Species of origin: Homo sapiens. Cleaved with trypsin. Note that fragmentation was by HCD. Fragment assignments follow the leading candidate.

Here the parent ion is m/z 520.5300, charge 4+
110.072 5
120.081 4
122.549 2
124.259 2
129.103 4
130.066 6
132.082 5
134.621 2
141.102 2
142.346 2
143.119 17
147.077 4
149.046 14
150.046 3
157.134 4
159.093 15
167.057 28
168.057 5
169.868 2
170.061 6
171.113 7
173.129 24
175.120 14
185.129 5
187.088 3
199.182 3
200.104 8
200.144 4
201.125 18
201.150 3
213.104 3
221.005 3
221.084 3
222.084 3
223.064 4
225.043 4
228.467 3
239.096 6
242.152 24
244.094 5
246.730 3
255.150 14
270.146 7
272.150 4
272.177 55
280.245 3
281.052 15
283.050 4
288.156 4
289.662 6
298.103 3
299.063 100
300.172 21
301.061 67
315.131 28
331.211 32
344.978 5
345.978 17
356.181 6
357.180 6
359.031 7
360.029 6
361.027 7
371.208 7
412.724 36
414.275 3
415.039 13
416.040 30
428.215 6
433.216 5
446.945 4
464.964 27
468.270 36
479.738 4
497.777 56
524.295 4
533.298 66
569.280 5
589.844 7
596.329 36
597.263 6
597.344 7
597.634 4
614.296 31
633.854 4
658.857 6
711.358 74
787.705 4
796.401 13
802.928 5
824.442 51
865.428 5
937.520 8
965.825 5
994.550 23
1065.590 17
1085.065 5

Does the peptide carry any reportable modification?
No, none to report.

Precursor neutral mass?
That works out to 2078.091 Da: (m/z − 1.00728) × 4.

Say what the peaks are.
- y1, 175.12
- y3, 331.21
- y4, 468.27
- y5, 596.33
- y6, 711.36
- y6++, 356.18
- y7, 824.44
- y7++, 412.72
- y8, 937.52
- y9, 994.55
- y9++, 497.78
- y10, 1065.59
- y10++, 533.30
- y11++, 589.84
- b2, 300.17
- b3, 371.21
- b5, 614.30
- y10-H2O++, 524.30
- b7-H2O, 796.40
- a2, 272.18
- internal GL-CO, 143.12
- internal IA-CO, 157.13
- internal GL, 171.11
- internal LS-CO, 173.13
- internal IA, 185.13
- internal AQ, 200.10
- internal LS, 201.13
- internal LAG, 242.15
- internal QD, 244.09
- internal LSS-H2O, 270.15
- internal LSS, 288.16
- internal AQD, 315.13
- internal QDL, 357.18
- internal IAQD, 428.22
- imm(H), 110.07
- imm(W), 159.09

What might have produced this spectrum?
WIAQDLSSLAGLLDQHGVR [0.90]

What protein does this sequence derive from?
Prostamide/prostaglandin F synthase (PRXL2B, Q8TBF2), residues 49 to 67.

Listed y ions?
y1, y3, y4, y5, y6, y7, y8, y9, y10 and y11.